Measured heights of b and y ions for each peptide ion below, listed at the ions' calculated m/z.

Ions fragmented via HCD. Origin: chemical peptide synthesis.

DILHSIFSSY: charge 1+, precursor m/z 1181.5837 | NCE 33
566.293 [1.00] <b5>
479.261 [0.81] <b4>
826.446 [0.31] <b7>
679.377 [0.30] <b6>
840.389 [0.29] <y7>
229.118 [0.08] <b2>
913.478 [0.08] <b8>

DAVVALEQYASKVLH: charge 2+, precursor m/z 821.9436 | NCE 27
156.077 [1.00] <y1>
286.140 [0.55] <b3>
269.161 [0.39] <y2>
1074.558 [0.37] <y9>
456.245 [0.35] <b5>
385.208 [0.31] <b4>
1258.679 [0.31] <y11>
679.377 [0.30] <y12 2+>
569.329 [0.21] <b6>
1187.642 [0.20] <y10>
654.393 [0.19] <y6>
629.843 [0.18] <y11 2+>
817.457 [0.18] <y7>
945.515 [0.16] <y8>
583.356 [0.15] <y5>
1487.810 [0.15] <b14>
1374.726 [0.12] <b13>
638.333 [0.11] <b12 2+>
728.912 [0.11] <y13 2+>
594.325 [0.09] <y10 2+>
826.430 [0.09] <b8>
1357.747 [0.09] <y12>
187.071 [0.08] <b2>
368.229 [0.08] <y3>
698.372 [0.08] <b7>
989.494 [0.08] <b9>
1060.531 [0.08] <b10>

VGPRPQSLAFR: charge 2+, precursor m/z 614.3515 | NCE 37
818.452 [1.00] <y7>
175.119 [0.59] <y1>
906.516 [0.27] <b9>
593.341 [0.18] <y5>
410.251 [0.16] <b4>
722.394 [0.12] <b7>
409.730 [0.11] <y7 2+>
835.478 [0.11] <b8>
1053.584 [0.09] <b10>
393.224 [0.08] <y3>
721.399 [0.07] <y6>
1071.606 [0.07] <y9>
536.307 [0.06] <y9 2+>
564.817 [0.06] <y10 2+>
322.187 [0.05] <y2>
361.701 [0.05] <b7 2+>
157.097 [0.04] <b2>
506.309 [0.04] <y4>
635.362 [0.04] <b6>
254.156 [0.03] <b5 2+>
418.243 [0.01] <b8 2+>
453.761 [0.01] <b9 2+>